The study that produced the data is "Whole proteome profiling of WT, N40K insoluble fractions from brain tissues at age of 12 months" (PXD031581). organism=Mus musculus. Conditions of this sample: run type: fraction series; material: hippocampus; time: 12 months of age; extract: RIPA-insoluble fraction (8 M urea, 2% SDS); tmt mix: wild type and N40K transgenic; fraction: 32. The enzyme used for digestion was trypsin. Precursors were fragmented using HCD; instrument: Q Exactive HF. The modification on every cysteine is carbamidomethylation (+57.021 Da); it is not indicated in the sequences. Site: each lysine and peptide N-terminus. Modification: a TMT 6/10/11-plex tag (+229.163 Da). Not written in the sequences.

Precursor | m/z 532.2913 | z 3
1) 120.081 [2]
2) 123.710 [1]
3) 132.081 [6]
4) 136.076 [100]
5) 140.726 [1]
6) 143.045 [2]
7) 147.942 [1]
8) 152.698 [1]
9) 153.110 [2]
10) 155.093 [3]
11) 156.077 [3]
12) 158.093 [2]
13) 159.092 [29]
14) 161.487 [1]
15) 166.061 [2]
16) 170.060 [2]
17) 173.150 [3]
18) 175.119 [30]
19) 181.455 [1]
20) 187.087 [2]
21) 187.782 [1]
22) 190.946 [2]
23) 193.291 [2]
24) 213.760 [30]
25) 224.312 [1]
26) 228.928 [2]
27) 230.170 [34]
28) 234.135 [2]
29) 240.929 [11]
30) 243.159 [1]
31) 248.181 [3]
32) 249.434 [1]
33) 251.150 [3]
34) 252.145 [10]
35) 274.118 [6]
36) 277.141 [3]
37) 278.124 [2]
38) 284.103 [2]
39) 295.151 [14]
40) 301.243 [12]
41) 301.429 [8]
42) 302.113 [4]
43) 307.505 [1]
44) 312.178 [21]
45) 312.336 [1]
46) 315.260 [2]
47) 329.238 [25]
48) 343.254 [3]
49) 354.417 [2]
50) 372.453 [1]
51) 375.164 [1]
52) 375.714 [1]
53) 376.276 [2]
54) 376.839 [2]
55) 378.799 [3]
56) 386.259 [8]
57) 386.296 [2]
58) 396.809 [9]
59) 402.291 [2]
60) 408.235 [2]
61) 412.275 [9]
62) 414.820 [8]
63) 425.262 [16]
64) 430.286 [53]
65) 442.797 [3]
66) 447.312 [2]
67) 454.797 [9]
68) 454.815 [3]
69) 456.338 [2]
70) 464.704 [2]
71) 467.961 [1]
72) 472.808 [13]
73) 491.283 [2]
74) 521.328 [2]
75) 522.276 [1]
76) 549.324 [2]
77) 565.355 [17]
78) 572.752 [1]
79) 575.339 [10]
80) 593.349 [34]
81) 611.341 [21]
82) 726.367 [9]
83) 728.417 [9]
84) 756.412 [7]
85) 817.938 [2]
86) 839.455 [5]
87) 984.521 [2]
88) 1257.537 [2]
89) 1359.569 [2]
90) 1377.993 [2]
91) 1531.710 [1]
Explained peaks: 175.119 (y1 +R), 312.178 (y2 +H), 425.262 (y3 +I), 611.341 (y4 +W), 726.367 (y5 +D), 839.455 (y6 +L), 329.238 (b1 +V), 430.286 (b2 +T), 593.349 (b3 +Y), 756.412 (b4 +Y), 984.521 (b6 +LD), 158.093 (y1-NH3), 295.151 (y2-NH3), 408.235 (y3-NH3), 412.275 (b2-H2O), 575.339 (b3-H2O), 301.243 (a1), 402.291 (a2), 565.355 (a3), 728.417 (a4), 251.150 (IH internal), 274.118 (DW-CO internal), 302.113 (DW internal), 136.076 (imm(Y)), 159.092 (imm(W)), 230.170 (cleaved tag)
What it could be:
- VTYYLDWIHR [99%]
Modified residues: only the fixed ones | Formula: C74[13C]4H112N17[15N]O18 | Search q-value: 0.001 | Neutral mass: 1593.852 Da